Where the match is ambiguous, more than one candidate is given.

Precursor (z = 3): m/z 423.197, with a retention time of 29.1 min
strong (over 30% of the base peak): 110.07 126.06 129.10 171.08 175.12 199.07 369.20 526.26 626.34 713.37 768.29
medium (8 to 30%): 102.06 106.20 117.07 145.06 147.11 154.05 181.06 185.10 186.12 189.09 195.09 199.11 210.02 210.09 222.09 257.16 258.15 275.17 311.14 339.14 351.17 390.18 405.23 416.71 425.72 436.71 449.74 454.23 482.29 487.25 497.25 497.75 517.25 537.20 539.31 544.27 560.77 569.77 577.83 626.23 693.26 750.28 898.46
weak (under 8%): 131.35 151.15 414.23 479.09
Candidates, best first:
1. ESGSGHSSGLGHR 0.99
Chemical formula: C49H78N20O20
Calculated mass: 1266.5701 Da
Matched intensity: 58%
From protein: Hornerin (HRNR, Q86YZ3)
Neutral mass: 1266.569 Da
Cleavage: one end was not made by the enzyme
Order not fixed by the main ion series: G11-H12
Explained peaks: 102.06 is a1; 110.07 is H immonium; 117.07 is int. SG-CO; 145.06 is int. SG; 175.12 is y1; 185.10 is y3++; 189.09 is a2; 195.09 is int. GH; 199.07 is b2-H2O; 258.15 is int. SGL; 351.17 is y11+++; 369.20 is y3; 416.71 is y8-H2O++; 425.72 is y8++; 454.23 is y9++; 482.29 is y4; 497.75 is y10++; 517.25 is y11-H2O++; 526.26 is y11++; 537.20 is b6-H2O; 539.31 is y5; 560.77 is y12-H2O++; 569.77 is y12++; 626.34 is y6; 713.37 is y7; 768.29 is b9-H2O

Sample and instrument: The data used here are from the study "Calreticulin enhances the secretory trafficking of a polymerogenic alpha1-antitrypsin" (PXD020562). The sample was taken from Homo sapiens. Enzyme: trypsin. Peptides were fragmented with HCD.